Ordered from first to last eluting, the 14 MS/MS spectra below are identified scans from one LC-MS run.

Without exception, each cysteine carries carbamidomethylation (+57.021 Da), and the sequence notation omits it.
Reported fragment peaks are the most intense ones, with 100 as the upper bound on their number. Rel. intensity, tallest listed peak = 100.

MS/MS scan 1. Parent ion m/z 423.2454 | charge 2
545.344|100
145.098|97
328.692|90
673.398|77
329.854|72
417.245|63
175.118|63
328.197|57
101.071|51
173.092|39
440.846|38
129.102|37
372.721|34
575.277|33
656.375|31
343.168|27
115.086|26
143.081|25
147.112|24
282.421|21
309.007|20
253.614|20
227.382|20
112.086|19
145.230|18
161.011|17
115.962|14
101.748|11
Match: TAQKIER - confident, 99%
Ion assignments: 175.118 y1; 417.245 y3; 545.344 y4; 673.398 y5; 372.721 y6++; 173.092 b2; 656.375 y5-NH3; 328.197 y5-H2O++; 328.692 y5-NH3++; 145.098 a2; 101.071 immonium Q; 112.086 immonium R-NH3

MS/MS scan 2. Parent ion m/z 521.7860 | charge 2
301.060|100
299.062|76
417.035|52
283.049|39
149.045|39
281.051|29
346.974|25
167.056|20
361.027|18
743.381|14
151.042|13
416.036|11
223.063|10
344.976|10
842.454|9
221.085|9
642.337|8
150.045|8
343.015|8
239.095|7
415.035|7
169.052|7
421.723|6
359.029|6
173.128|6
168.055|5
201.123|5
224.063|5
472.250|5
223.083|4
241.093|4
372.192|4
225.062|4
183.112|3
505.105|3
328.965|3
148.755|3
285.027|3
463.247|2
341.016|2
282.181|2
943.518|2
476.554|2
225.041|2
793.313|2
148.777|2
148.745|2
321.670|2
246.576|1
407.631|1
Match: VTVTGSHSVR - fairly confident, 90%
Ion assignments: 642.337 y6; 321.670 y6++; 743.381 y7; 372.192 y7++; 842.454 y8; 421.723 y8++; 472.250 y9++; 201.123 b2; 463.247 y9-H2O++; 183.112 b2-H2O; 282.181 b3-H2O; 173.128 a2

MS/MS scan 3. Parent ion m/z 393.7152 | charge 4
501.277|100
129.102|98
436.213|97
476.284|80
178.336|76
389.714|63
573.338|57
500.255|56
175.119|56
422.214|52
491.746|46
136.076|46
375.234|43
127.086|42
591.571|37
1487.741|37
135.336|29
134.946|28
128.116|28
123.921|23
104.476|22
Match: RREHYEKPTTVR - fairly confident, 90%
Ion assignments: 175.119 y1; 375.234 y3; 476.284 y4; 573.338 y5; 436.213 b6++; 500.255 b7++; 491.746 b7-NH3++; 136.076 immonium Y

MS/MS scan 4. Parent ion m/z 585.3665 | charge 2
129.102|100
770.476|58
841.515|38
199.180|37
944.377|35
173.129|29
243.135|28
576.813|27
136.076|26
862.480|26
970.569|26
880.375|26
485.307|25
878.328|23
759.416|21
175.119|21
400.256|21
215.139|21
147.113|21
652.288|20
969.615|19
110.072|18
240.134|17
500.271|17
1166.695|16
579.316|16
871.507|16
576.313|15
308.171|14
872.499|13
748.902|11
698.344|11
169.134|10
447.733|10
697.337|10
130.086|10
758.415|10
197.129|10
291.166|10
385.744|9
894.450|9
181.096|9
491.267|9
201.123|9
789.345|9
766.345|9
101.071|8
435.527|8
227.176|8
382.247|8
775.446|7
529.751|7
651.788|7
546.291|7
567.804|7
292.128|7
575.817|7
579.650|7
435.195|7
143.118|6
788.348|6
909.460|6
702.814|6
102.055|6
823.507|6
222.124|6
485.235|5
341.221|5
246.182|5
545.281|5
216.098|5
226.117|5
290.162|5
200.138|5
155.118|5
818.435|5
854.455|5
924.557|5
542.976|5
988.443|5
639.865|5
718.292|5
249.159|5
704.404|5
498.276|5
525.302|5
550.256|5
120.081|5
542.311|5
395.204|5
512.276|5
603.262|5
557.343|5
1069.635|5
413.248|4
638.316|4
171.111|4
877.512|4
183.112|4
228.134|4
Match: SIKAPQTVVVK - confident, 99%
Ion assignments: 147.113 y1; 246.182 y2; 770.476 y7; 385.744 y7++; 841.515 y8; 969.615 y9; 485.307 y9++; 201.123 b2; 400.256 b4; 249.159 b5++; 413.248 b8++; 924.557 b9; 129.102 y1-H2O; 130.086 y1-NH3; 823.507 y8-H2O; 183.112 b2-H2O; 382.247 b4-H2O; 173.129 a2; 525.302 internal-PQTVV; 101.071 immonium Q

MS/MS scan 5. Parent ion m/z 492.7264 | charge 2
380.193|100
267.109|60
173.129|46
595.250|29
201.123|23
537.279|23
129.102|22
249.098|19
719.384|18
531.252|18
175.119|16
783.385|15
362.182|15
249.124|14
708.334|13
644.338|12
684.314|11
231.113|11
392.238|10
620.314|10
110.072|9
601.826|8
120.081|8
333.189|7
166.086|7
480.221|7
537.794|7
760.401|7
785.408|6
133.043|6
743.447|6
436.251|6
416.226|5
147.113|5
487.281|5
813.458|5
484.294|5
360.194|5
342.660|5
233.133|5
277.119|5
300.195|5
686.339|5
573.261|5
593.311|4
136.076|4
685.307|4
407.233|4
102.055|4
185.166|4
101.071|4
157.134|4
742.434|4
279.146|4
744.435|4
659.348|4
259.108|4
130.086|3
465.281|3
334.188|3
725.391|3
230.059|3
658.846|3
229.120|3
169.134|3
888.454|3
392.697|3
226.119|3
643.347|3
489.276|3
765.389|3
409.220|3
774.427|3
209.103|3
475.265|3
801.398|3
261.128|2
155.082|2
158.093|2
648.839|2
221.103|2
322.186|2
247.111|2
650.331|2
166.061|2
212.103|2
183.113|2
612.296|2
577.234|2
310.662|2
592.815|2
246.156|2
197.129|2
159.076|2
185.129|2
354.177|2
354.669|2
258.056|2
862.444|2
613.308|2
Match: EFIDM(+15.99)SAR - fairly confident, 90%
Ion assignments: 175.119 y1; 246.156 y2; 333.189 y3; 480.221 y4; 595.250 y5; 708.334 y6; 354.669 y6++; 277.119 b2; 158.093 y1-NH3; 416.226 y4-CH4SO; 531.252 y5-CH4SO; 577.234 y5-H2O; 644.338 y6-CH4SO; 259.108 b2-H2O; 102.055 a1; 249.124 a2; 120.081 immonium F

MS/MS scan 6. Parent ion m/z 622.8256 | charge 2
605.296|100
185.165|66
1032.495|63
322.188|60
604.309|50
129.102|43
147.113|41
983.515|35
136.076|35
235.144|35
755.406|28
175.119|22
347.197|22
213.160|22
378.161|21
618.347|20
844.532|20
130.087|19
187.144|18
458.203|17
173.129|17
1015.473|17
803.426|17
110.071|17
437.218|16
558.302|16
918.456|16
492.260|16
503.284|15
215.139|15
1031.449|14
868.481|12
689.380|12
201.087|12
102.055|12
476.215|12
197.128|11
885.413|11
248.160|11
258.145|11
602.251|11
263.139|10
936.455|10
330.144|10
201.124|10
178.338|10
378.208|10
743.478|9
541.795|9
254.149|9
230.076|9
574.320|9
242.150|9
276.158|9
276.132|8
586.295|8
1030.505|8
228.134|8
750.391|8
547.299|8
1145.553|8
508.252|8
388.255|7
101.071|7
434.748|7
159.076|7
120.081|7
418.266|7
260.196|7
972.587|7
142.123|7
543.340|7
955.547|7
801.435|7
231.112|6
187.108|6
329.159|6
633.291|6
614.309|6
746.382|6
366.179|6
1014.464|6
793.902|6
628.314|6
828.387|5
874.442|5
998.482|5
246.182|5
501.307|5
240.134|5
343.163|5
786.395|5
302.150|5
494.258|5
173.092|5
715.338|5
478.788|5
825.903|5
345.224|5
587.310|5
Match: VINDNSVDQIK - confident, 99%
Ion assignments: 147.113 y1; 260.196 y2; 388.255 y3; 503.284 y4; 689.380 y6; 803.426 y7; 918.456 y8; 1032.495 y9; 213.160 b2; 129.102 y1-H2O; 130.087 y1-NH3; 786.395 y7-NH3; 1015.473 y9-NH3; 185.165 a2; 614.309 prec-NH3++; 343.163 internal-IND; 101.071 immonium Q
Probably co-isolated: YVDIHAEGITK, 2+, precursor 623.33. Ions: 248.160 y2; 263.139 b2; 418.266 y4; 618.347 y6; 628.314 b5; 755.406 y7; 828.387 b7; 885.413 b8; 983.515 y9

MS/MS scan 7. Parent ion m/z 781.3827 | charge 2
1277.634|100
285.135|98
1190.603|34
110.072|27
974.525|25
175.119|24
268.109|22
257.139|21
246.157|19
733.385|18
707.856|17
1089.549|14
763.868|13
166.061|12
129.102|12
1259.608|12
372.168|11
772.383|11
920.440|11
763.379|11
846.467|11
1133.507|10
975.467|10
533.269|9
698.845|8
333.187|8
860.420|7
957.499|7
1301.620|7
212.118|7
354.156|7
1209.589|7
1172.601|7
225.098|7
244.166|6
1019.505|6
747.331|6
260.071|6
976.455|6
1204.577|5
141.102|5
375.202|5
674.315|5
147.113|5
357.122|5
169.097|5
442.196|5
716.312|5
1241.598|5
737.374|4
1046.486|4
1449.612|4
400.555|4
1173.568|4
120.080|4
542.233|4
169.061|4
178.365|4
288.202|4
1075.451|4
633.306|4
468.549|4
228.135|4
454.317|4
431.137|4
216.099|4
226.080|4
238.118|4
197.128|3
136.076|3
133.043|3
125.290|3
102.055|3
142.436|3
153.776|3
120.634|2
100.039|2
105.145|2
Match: FHSTDQLSLSAEAR - confident, 99%
Ion assignments: 175.119 y1; 246.157 y2; 375.202 y3; 533.269 y5; 733.385 y7; 846.467 y8; 974.525 y9; 1089.549 y10; 1190.603 y11; 1277.634 y12; 707.856 y13++; 285.135 b2; 372.168 b3; 957.499 y9-NH3; 1172.601 y11-H2O; 1173.568 y11-NH3; 1259.608 y12-H2O; 698.845 y13-H2O++; 354.156 b3-H2O; 257.139 a2; 772.383 prec-H2O++; 225.098 internal-HS; 102.055 immonium E; 110.072 immonium H; 120.080 immonium F

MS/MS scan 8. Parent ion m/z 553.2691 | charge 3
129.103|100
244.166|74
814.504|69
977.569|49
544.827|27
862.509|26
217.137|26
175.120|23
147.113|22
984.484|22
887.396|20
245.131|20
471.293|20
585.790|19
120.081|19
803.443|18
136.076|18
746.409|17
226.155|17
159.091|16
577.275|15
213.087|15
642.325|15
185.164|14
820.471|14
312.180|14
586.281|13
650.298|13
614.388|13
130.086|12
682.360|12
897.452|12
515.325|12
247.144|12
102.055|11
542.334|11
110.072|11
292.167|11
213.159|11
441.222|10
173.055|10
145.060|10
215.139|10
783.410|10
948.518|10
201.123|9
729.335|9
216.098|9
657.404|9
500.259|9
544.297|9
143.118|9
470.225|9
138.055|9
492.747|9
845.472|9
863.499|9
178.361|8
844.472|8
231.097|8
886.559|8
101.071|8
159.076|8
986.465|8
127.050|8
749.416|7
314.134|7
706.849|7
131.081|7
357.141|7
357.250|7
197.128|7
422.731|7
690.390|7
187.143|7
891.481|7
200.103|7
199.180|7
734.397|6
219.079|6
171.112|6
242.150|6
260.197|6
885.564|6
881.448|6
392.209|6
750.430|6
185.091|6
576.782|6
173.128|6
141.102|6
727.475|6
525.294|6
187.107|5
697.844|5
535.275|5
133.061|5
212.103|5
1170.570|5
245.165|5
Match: SGTELWSNTQLEHR - confident, 99%
Ion assignments: 175.120 y1; 312.180 y2; 441.222 y3; 682.360 y5; 783.410 y6; 392.209 y6++; 897.452 y7; 984.484 y8; 492.747 y8++; 1170.570 y9; 585.790 y9++; 642.325 y10++; 706.849 y11++; 145.060 b2; 576.782 y9-H2O++; 577.275 y9-NH3++; 697.844 y11-H2O++; 127.050 b2-H2O; 357.141 b4-H2O; 470.225 b5-H2O; 101.071 immonium Q; 102.055 immonium E; 110.072 immonium H; 159.091 immonium W
Probably co-isolated: KYSIVSALPK, 2+, precursor 553.33. Ions: 147.113 y1; 244.166 y2; 292.167 b2; 357.250 y3; 614.388 y6; 727.475 y7; 749.416 b7; 814.504 y8; 977.569 y9

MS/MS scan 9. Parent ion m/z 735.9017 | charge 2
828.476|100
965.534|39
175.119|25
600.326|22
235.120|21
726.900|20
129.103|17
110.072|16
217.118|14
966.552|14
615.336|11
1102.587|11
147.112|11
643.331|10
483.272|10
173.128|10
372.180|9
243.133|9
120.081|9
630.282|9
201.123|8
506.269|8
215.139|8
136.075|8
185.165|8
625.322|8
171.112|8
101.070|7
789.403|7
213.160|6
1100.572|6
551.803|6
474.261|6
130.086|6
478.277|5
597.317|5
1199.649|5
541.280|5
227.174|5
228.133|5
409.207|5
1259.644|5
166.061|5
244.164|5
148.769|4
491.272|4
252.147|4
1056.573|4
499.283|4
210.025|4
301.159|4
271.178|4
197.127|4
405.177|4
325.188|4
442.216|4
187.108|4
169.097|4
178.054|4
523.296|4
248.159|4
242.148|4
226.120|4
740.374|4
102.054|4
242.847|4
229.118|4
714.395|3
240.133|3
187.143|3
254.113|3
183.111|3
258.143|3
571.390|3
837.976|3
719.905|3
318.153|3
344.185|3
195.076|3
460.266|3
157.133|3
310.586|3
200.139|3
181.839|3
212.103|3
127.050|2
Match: LGTPHHPCLAVLR - confident, 99%
Ion assignments: 175.119 y1; 571.390 y5; 828.476 y7; 965.534 y8; 483.272 y8++; 1102.587 y9; 551.803 y9++; 1199.649 y10; 600.326 y10++; 171.112 b2; 506.269 b5; 643.331 b6; 740.374 b7; 271.178 y2-NH3; 714.395 y6-NH3; 625.322 b6-H2O; 244.164 a3; 478.277 a5; 615.336 a6; 726.900 prec-H2O++; 185.165 internal-VL-CO; 213.160 internal-VL; 235.120 internal-PH; 372.180 internal-PHH; 541.280 internal-PCLAV; 110.072 immonium H

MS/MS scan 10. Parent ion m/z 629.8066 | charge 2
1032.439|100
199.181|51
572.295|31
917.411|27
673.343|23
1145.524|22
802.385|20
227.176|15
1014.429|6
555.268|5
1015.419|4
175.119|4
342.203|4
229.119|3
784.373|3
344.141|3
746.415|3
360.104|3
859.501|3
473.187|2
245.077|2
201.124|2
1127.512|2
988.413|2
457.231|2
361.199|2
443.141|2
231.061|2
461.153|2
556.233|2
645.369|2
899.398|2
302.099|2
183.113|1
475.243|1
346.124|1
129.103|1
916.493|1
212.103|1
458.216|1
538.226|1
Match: ILDDETPNWR - confident, 99%
Ion assignments: 175.119 y1; 361.199 y2; 475.243 y3; 572.295 y4; 673.343 y5; 802.385 y6; 917.411 y7; 1032.439 y8; 1145.524 y9; 227.176 b2; 342.203 b3; 457.231 b4; 784.373 b7; 458.216 y3-NH3; 555.268 y4-NH3; 899.398 y7-H2O; 1014.429 y8-H2O; 1015.419 y8-NH3; 1127.512 y9-H2O; 199.181 a2; 201.124 internal-LD-CO; 212.103 internal-PN; 229.119 internal-LD; 231.061 internal-DD; 245.077 internal-DE; 346.124 internal-DET; 360.104 internal-DDE; 461.153 internal-DDET; 473.187 internal-LDDE
Probably co-isolated: GDEVLTSGGLVGR, 2+, precursor 630.33. Ions: 302.099 b3; 645.369 y7; 746.415 y8; 859.501 y9

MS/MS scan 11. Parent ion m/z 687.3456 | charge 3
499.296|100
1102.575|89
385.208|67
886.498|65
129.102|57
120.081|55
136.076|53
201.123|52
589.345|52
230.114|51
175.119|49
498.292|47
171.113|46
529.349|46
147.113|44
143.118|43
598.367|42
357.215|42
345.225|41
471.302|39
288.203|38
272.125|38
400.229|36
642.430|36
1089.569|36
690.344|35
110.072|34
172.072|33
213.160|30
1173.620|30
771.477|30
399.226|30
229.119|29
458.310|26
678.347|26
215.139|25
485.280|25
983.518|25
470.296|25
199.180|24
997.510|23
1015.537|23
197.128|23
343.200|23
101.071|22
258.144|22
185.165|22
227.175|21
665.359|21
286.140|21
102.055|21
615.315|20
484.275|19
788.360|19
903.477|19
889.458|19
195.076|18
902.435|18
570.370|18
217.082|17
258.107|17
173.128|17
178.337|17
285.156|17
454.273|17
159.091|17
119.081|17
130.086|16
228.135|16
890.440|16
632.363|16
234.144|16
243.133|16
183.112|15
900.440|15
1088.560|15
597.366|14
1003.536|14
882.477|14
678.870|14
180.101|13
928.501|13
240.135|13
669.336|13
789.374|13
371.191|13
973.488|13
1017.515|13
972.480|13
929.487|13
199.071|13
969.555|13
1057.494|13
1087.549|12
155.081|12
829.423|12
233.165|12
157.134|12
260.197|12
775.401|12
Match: TTGHYDLIAANGDVTAAEIK - fairly confident, 90%
Ion assignments: 147.113 y1; 260.197 y2; 632.363 y6; 903.477 y9; 1017.515 y10; 1088.560 y11; 929.487 y18++; 788.360 b7; 972.480 b9; 129.102 y1-H2O; 130.086 y1-NH3; 357.215 y7-H2O++; 829.423 y8-NH3; 102.055 immonium E; 110.072 immonium H; 136.076 immonium Y; 973.488 b9 isotope

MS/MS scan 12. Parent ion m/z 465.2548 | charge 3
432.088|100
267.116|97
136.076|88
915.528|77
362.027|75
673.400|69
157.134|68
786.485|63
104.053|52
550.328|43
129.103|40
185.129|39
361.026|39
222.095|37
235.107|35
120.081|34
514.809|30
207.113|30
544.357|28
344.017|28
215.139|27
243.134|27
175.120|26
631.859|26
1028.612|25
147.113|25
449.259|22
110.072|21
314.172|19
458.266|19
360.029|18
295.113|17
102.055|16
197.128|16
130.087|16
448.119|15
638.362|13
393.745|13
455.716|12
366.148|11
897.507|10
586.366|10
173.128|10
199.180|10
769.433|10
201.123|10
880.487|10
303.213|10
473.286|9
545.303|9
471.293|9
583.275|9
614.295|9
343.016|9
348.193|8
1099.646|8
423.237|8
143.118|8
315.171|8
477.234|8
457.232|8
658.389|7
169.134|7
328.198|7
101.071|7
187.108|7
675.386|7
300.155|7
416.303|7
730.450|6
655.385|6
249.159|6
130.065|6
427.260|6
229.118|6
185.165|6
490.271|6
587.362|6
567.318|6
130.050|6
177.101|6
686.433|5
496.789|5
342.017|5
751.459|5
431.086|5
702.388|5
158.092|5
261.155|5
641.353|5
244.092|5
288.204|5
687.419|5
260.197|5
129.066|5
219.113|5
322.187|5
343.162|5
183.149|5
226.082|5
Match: MYALEIEQLRK - confident, 99%
Ion assignments: 147.113 y1; 303.213 y2; 416.303 y3; 544.357 y4; 673.400 y5; 786.485 y6; 393.745 y6++; 915.528 y7; 458.266 y7++; 1028.612 y8; 514.809 y8++; 1099.646 y9; 550.328 y9++; 631.859 y10++; 295.113 b2; 366.148 b3; 129.103 y1-H2O; 130.087 y1-NH3; 655.385 y5-H2O; 328.198 y5-H2O++; 449.259 y7-H2O++; 267.116 a2; 157.134 internal-AL-CO; 185.129 internal-AL; 207.113 internal-YA-CO; 215.139 internal-LE-CO; 235.107 internal-YA; 243.134 internal-LE; 314.172 internal-ALE; 348.193 internal-YAL; 477.234 internal-YALE; 101.071 immonium Q; 102.055 immonium E; 104.053 immonium M; 136.076 immonium Y

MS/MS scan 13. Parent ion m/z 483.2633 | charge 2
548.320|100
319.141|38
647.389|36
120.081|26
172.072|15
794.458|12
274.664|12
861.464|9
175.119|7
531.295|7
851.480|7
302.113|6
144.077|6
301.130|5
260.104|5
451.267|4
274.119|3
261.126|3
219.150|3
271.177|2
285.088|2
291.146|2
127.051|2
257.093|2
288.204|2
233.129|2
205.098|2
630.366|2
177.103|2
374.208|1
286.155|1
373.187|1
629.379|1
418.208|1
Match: NGFVPYIR - confident, 99%
Ion assignments: 175.119 y1; 288.204 y2; 451.267 y3; 548.320 y4; 274.664 y4++; 647.389 y5; 794.458 y6; 851.480 y7; 172.072 b2; 319.141 b3; 418.208 b4; 271.177 y2-NH3; 531.295 y4-NH3; 630.366 y5-NH3; 301.130 b3-H2O; 302.113 b3-NH3; 144.077 a2; 291.146 a3; 177.103 internal-GF-CO; 205.098 internal-GF; 233.129 internal-PY-CO; 261.126 internal-PY; 374.208 internal-PYI; 120.081 immonium F

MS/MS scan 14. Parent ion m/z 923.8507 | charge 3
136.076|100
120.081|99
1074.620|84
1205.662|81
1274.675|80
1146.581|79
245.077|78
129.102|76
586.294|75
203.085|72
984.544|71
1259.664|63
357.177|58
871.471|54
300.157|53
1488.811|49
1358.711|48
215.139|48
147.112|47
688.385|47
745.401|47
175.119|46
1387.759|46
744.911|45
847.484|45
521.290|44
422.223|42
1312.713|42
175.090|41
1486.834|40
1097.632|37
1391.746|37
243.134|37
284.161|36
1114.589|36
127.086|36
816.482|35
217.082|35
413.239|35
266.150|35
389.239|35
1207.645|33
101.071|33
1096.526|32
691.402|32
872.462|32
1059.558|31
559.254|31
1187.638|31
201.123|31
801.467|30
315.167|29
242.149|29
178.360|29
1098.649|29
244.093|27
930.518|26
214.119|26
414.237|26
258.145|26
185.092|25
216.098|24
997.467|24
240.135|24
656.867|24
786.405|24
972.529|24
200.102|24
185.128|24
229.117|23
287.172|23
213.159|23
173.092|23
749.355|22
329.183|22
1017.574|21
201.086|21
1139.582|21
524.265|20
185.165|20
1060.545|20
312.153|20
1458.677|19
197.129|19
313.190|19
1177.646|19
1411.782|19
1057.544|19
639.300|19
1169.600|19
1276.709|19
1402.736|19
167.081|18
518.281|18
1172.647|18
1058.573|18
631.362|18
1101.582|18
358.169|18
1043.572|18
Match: KAMLQDIAILTGGVVISEEIGLELEK - confident, 99%
Ion assignments: 147.112 y1; 389.239 y3; 518.281 y4; 631.362 y5; 688.385 y6; 801.467 y7; 930.518 y8; 1059.558 y9; 1146.581 y10; 1259.664 y11; 871.471 b8; 984.544 b9; 1097.632 b10; 1312.713 b13; 656.867 b13++; 1411.782 b14; 129.102 y1-H2O; 258.145 y2-H2O; 1276.709 y24-H2O++; 214.119 b4-NH3++; 847.484 b17-NH3++; 216.098 internal-TGG; 315.167 internal-TGGV; 329.183 internal-LTGG; 357.177 internal-LQD; 413.239 internal-DIAI; 101.071 immonium Q

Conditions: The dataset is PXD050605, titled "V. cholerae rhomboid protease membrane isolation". The biological material was derived from Vibrio cholerae O1 biovar El Tor str. N16961. Recorded for this sample: strain: N16961; material: membrane fraction; fraction: gel band 10. The protease here was trypsin. For these measurements the instrument was Orbitrap Fusion Lumos.